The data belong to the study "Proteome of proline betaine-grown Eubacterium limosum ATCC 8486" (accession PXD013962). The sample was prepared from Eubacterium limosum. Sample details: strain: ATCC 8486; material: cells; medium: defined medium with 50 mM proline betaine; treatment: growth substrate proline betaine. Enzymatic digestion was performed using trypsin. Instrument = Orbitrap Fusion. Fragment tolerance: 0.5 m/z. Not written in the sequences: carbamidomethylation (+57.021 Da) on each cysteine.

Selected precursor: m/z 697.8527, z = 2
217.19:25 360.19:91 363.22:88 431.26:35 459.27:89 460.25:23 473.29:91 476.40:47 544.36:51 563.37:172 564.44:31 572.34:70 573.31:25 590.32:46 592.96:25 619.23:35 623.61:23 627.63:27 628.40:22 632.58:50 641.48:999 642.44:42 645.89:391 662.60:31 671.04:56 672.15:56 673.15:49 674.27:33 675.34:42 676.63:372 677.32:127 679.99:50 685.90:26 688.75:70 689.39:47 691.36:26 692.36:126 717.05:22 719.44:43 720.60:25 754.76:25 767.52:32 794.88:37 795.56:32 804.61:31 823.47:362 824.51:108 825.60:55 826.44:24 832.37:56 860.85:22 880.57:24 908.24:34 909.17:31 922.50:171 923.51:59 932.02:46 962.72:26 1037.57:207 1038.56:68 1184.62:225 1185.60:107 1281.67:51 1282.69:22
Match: IPFDVMESISTR
Estimated probability: 0.99
Competing matches: nothing close
Modifications: none
Formula: C61H99N15O20S
Intensity explained: 59%
Order not shown by the fragments: S10-R12
Identified fragments:
363.22,y3
459.27,y4-NH3
460.25,y4-NH3 13C
473.29,b4
476.40,y4
544.36,a5
563.37,y5
564.44,y5 13C
572.34,b5
573.31,b5 13C
592.96,y10^2+
641.48,y11^2+
692.36,y6
823.47,y7
824.51,y7 13C
832.37,b7
922.50,y8
923.51,y8 13C
1037.57,y9
1038.56,y9 13C
1184.62,y10
1185.60,y10 13C
1281.67,y11
1282.69,y11 13C